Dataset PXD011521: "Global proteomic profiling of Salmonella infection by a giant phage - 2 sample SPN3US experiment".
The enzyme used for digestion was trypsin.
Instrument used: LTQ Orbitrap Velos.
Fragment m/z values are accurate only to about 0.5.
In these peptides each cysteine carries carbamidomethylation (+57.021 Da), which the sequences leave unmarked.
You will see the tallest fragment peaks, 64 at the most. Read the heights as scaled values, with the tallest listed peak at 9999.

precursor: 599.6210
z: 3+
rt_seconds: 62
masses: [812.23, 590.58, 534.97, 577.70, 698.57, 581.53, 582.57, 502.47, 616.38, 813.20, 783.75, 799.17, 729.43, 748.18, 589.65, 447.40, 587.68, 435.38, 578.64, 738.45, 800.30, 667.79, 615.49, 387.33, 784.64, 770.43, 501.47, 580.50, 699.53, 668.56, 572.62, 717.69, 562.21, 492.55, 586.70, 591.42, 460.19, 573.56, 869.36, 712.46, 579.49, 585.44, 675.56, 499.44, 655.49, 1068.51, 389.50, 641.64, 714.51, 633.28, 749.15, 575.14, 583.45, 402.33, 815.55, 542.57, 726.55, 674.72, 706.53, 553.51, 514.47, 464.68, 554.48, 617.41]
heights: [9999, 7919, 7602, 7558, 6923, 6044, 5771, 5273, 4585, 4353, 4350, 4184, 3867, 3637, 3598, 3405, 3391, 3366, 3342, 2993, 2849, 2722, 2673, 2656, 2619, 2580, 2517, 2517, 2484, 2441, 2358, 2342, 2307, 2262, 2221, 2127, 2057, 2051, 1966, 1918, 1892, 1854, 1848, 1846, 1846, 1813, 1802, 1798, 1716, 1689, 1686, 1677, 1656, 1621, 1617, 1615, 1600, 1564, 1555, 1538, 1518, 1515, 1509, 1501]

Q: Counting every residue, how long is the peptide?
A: 17 residues in total.

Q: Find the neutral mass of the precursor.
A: (m/z − 1.00728) × 3 = 1795.841 Da.

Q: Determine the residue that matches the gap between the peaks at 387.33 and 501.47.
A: Difference 114.14, in line with asparagine (N) (residue mass 114.04).

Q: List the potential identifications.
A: ACGLPEAAVQAIDNPDR (0.99)

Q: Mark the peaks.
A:
m/z 387.33: y3 +PDR
m/z 501.47: y4 +N
m/z 616.38: y5 +D
m/z 729.43: y6 +I
m/z 514.47: y9(2+) +VQA
m/z 585.44: y11(2+) +AA
m/z 698.57: y13(2+) +PE
m/z 783.75: y15(2+) +GL
m/z 402.33: b4
m/z 770.43: b8
m/z 869.36: b9 +V
m/z 435.38: b9(2+)
m/z 1068.51: b11 +QA
m/z 534.97: b11(2+)
m/z 812.23: b16(2+)
m/z 499.44: b10(2+) or b5
m/z 617.41: y5 13C